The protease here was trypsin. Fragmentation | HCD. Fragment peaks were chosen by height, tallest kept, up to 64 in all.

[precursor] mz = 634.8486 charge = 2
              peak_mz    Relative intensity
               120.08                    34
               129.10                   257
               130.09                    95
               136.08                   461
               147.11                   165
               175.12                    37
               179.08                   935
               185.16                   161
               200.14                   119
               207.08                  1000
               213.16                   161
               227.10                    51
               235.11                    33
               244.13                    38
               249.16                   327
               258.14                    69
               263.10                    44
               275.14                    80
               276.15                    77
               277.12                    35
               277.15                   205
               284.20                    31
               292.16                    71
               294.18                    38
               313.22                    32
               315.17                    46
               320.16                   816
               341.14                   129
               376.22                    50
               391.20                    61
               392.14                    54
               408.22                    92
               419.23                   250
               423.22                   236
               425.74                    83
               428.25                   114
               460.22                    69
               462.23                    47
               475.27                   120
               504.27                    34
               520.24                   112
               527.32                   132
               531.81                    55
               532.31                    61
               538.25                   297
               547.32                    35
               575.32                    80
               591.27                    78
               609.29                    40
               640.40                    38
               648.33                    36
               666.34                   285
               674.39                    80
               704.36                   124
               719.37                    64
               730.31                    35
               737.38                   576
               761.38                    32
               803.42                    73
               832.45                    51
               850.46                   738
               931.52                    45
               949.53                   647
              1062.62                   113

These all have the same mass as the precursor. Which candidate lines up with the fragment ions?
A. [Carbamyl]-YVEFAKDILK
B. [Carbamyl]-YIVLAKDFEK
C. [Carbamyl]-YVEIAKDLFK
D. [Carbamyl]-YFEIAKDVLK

It's B: [Carbamyl]-YIVLAKDFEK. For the b and y ions, the match counts are 5 for A, 16 for B, 5 for C and 4 for D.

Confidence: almost certain, 99%
Annotation: {"147.11": "y1", "276.15": "y2", "423.22": "y3", "538.25": "y4", "666.34": "y5", "737.38": "y6", "850.46": "y7", "425.74": "y7(2+)", "949.53": "y8", "475.27": "y8(2+)", "1062.62": "y9", "531.81": "y9(2+)", "207.08": "b1", "320.16": "b2", "419.23": "b3", "532.31": "b4", "129.10": "y1-18", "130.09": "y1-17", "258.14": "y2-18", "520.24": "y4-18", "648.33": "y5-18", "719.37": "y6-18", "832.45": "y7-18", "931.52": "y8-18", "179.08": "a1", "292.16": "a2", "185.16": "int. IV-28", "200.14": "int. AK", "213.16": "int. IV", "235.11": "int. DF-28", "244.13": "int. KD", "263.10": "int. DF", "277.12": "int. FE", "284.20": "int. VLA", "313.22": "int. LAK", "315.17": "int. AKD", "391.20": "int. KDF", "392.14": "int. DFE", "428.25": "int. LAKD", "462.23": "int. AKDF", "120.08": "imm F", "136.08": "imm Y"}